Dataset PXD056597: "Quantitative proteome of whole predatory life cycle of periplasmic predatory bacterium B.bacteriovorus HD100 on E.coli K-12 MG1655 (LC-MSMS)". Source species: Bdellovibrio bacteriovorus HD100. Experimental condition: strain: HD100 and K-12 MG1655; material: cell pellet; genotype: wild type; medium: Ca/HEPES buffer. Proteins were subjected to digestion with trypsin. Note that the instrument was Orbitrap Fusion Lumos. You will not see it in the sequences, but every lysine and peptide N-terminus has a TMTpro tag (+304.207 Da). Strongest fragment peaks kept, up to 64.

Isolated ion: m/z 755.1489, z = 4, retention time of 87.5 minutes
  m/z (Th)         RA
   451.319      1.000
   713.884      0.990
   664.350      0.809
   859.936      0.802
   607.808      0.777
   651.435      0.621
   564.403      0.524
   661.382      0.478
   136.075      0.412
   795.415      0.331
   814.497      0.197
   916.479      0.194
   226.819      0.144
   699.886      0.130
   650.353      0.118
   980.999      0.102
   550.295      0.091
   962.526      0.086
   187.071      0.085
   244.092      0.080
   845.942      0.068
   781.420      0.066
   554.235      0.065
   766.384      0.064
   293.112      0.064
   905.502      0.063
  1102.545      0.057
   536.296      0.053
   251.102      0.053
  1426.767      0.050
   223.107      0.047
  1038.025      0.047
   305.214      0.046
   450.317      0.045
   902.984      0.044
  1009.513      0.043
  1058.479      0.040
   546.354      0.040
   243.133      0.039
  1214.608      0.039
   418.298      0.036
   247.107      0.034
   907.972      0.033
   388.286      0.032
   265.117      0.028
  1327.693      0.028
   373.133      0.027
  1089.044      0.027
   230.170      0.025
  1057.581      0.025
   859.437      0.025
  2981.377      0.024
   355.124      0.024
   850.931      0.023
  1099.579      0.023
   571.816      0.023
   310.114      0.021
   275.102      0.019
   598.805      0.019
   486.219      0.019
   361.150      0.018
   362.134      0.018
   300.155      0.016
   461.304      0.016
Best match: LQDPFGHDLVYELEGGEYSLK - very high
Modifications: only the fixed ones; Protein: Type II secretion system core protein G (Bd1591, Q6MMN5); Location: 93-113; Observed mass: 3016.566 Da; Order not fixed by the main ion series: P4-F5
Fragment annotation: 136.075 is imm. Y; 187.071 is int. EG; 223.107 is int. YS-CO; 243.133 is int. EL; 244.092 is int. QD; 251.102 is int. YS; 265.117 is int. YE-CO; 275.102 is int. YE-H2O; 293.112 is int. YE; 300.155 is int. LEG; 305.214 is whole tag; 310.114 is int. GHD; 373.133 is int. EGGE; 418.298 is b1; 451.319 is y1; 546.354 is b2; 550.295 is b7^2; 554.235 is int. PFGHD; 564.403 is y2; 598.805 is b8-H2O^2; 607.808 is b8^2; 650.353 is y9^2; 651.435 is y3; 661.382 is b3; 664.350 is b9^2; 713.884 is b10^2; 795.415 is b11^2; 814.497 is y4; 845.942 is y12^2; 850.931 is b12-H2O^2; 859.936 is b12^2; 905.502 is b5; 907.972 is b13-NH3^2; 916.479 is b13^2; 962.526 is b6; 980.999 is b14^2; 1009.513 is b15^2; 1038.025 is b16^2; 1057.581 is y7; 1099.579 is b7; 1102.545 is b17^2; 1214.608 is b8; 1327.693 is b9; 1426.767 is b10